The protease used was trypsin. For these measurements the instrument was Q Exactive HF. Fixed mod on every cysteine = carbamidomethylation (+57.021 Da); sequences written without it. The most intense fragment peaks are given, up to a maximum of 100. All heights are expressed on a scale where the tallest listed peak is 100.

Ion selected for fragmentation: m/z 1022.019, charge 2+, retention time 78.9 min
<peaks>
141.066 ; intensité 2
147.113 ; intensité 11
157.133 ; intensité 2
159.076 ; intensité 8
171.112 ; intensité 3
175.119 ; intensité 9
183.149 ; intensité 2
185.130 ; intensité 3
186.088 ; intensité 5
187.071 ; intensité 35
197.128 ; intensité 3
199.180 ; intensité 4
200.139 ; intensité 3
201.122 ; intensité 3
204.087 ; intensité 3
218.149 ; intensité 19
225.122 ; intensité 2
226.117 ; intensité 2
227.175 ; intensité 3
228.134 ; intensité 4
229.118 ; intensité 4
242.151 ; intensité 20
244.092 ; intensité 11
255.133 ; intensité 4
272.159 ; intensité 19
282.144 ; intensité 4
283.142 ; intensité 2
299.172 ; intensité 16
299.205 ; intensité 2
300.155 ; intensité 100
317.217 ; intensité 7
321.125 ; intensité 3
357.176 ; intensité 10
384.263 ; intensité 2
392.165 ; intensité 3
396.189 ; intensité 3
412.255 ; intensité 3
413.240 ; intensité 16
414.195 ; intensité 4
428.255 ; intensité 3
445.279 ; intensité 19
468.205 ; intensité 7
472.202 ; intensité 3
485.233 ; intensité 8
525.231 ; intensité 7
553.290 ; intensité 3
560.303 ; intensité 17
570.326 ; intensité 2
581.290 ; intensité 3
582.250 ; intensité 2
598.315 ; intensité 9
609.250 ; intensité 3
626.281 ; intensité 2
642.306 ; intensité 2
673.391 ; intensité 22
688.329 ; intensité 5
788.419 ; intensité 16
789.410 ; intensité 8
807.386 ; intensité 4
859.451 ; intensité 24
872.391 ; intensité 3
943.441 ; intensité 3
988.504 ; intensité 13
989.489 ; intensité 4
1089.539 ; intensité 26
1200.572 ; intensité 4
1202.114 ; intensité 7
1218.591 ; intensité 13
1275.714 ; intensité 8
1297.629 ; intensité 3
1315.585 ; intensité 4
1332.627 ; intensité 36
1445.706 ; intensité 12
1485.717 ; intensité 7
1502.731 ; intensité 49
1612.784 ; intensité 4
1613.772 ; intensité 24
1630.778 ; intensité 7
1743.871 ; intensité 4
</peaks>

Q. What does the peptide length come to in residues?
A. Number of residues: 19.

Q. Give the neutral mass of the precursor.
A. 2042.023 Da, from (m/z − 1.00728) × 2.

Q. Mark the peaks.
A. 147.113 -> y1 | 218.149 -> y2 | 317.217 -> y3 | 445.279 -> y4 | 560.303 -> y5 | 673.391 -> y6 | 788.419 -> y7 | 859.451 -> y8 | 988.504 -> y9 | 1089.539 -> y10 | 1218.591 -> y11 | 1332.627 -> y12 | 1445.706 -> y13 | 1502.731 -> y14 | 1630.778 -> y15 | 1743.871 -> y16 | 187.071 -> b2 | 300.155 -> b3 | 413.240 -> b4 | 598.315 -> b6 | 200.139 -> y2-H2O | 201.122 -> y2-NH3 | 299.205 -> y3-H2O | 428.255 -> y4-NH3 | 1200.572 -> y11-H2O | 1315.585 -> y12-NH3 | 1485.717 -> y14-NH3 | 1612.784 -> y15-H2O | 1613.772 -> y15-NH3 | 807.386 -> y15-NH3²⁺ | 282.144 -> b3-H2O | 581.290 -> b6-NH3 | 159.076 -> a2 | 272.159 -> a3 | 570.326 -> a6 | 157.133 -> internal AI-CO | 171.112 -> internal GL | 185.130 -> internal AI | 186.088 -> internal QG | 199.180 -> internal II-CO | 227.175 -> internal II | 228.134 -> internal LN | 229.118 -> internal DL | 242.151 -> internal IQ | 244.092 -> internal NE | 299.172 -> internal IQG | 357.176 -> internal LNE | 412.255 -> internal IIQG | 414.195 -> internal GLNE | 472.202 -> internal DLDQ

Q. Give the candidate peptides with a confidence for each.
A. DAIIQGLNETEADLDQVAK [99%]

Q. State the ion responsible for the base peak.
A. m/z 300.155 is due to b3, that is, the first 3 residues (DAI), charge 1+.